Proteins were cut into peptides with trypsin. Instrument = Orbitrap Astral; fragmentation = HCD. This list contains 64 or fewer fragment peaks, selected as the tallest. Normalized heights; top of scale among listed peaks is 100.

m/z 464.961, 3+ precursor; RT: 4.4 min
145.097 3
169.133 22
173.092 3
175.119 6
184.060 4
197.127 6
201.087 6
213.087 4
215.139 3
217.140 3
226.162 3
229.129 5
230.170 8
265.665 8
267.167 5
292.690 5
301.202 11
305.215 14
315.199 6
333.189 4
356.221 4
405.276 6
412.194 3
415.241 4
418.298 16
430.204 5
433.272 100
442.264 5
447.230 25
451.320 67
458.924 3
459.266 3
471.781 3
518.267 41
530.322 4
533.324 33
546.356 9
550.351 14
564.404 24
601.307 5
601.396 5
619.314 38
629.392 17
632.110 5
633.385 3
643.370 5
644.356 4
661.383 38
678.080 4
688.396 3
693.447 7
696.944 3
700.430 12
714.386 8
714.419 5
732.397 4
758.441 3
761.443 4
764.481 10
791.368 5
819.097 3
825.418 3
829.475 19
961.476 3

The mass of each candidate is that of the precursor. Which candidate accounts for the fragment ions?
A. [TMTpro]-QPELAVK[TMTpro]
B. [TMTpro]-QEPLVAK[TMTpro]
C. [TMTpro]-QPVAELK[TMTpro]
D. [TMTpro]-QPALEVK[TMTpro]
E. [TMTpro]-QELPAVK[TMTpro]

[TMTpro]-QPVAELK[TMTpro], choice C.

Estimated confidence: confident, 99%
Identified fragments: y1^2+ = 226.16; whole tag = 305.22; a1 = 405.28; b1 = 433.27; y1 = 451.32; b2 = 530.32; y2 = 564.40; a3 = 601.40; b3 = 629.39; y3 = 693.45; b4 = 700.43; y4 = 764.48; b5 = 829.48